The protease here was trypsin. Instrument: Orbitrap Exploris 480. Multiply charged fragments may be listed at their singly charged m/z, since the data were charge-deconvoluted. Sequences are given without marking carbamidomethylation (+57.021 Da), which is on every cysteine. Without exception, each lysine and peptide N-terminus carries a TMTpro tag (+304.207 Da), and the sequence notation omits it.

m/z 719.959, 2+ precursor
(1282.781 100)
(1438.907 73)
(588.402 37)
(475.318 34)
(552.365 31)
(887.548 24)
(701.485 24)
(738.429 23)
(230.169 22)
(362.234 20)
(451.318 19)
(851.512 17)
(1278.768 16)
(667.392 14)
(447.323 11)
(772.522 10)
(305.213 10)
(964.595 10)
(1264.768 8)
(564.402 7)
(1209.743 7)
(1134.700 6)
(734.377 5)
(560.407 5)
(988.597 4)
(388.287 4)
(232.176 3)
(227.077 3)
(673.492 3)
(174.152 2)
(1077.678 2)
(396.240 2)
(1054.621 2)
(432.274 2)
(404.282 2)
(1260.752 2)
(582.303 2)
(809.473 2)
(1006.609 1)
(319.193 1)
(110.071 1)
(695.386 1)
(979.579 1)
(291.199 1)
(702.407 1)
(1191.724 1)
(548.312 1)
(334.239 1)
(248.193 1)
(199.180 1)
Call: GIIIADTK - very strong
Formula: C53[13C]14H117N11[15N]4O18
Calculated mass: 1437.9052 Da
Share of listed intensity explained: 64%
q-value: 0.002
Precursor neutral mass: 1437.903 Da
Stretches of unproven order: none
Matched peaks:
intact tag 305.213
a1 334.239
b1 362.234
a2 447.323
y1 451.318
b2 475.318
y2 552.365
a3 560.407
b3 588.402
y3 667.392
a4 673.492
b4 701.485
y4 738.429
b5 772.522
y5 851.512
b6 887.548
y6 964.595
b7 988.597
y7 1077.678
prec 1438.907